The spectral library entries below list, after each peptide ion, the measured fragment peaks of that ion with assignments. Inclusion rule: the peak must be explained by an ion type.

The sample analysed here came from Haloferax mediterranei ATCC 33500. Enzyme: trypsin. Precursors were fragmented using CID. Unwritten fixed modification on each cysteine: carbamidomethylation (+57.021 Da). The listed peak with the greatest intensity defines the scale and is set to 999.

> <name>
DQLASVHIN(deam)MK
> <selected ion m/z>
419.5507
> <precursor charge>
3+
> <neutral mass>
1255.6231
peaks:
60.044 : 115 "Imm-S"; 84.044 : 268 "Imm-Q-NH3"; 84.080 : 232 "Imm-K-NH3"; 86.096 : 344 "Imm-L/I"; 88.038 : 736 "a1"
101.069 : 224 "Imm-Q"; 147.111 : 199 "y1"; 216.100 : 196 "a2"; 227.066 : 288 "b2-NH3"; 244.093 : 999 "b2"
278.152 : 318 "y2"; 393.177 : 150 "y3"; 406.710 : 149 "y7-NH3++"; 415.210 : 210 "y7++"; 423.721 : 160 "b8-H2O++"
450.733 : 343 "y8++"; 481.733 : 134 "b9-NH3++"; 506.266 : 195 "y4"; 507.277 : 693 "y9++"
$$$$
Estimated confidence: very high, 99%

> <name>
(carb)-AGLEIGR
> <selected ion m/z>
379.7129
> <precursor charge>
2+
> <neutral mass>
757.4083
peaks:
86.096 : 999 "Imm-L/I"; 87.055 : 559 "a1"; 115.049 : 113 "b1"; 171.113 : 169 "int(GL)"; 172.068 : 100 "b2"
215.115 : 180 "y2-NH3"; 285.154 : 216 "b3"; 294.178 : 67 "y5++"; 345.223 : 756 "y3"; 474.267 : 801 "y4"
527.280 : 98 "b5"; 569.336 : 91 "y5-H2O"; 587.344 : 105 "y5"; 644.371 : 823 "y6"
$$$$
Estimated confidence: high, 85%